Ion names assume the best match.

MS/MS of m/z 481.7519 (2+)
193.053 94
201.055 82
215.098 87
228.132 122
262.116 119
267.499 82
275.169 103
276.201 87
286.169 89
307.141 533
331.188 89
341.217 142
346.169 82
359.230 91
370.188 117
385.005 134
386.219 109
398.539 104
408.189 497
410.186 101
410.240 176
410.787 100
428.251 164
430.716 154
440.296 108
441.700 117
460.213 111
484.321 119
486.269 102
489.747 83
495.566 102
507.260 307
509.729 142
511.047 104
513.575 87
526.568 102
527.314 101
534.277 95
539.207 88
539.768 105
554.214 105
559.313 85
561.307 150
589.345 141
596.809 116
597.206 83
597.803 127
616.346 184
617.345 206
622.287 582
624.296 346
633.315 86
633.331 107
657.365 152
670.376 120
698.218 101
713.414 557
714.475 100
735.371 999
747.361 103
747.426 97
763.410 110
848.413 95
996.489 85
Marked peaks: y2 307.141, y3 408.189, y4 507.260, y5 622.287, y6 735.371, b2 228.132, b3 341.217
Best candidate: (cam)-GLLDVTC(cam)K
Match confidence: medium, 70%
Measured neutral mass: 961.489 Da

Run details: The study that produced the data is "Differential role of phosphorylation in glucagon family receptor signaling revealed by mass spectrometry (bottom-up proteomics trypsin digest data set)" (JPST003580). The sample is from Homo sapiens. The sample: strain: FreeStyle 293-F; material: cells; treatment: biotinylated GCGR agonist; dose: 1 µM; time: 10 min. The proteins were cleaved with trypsin.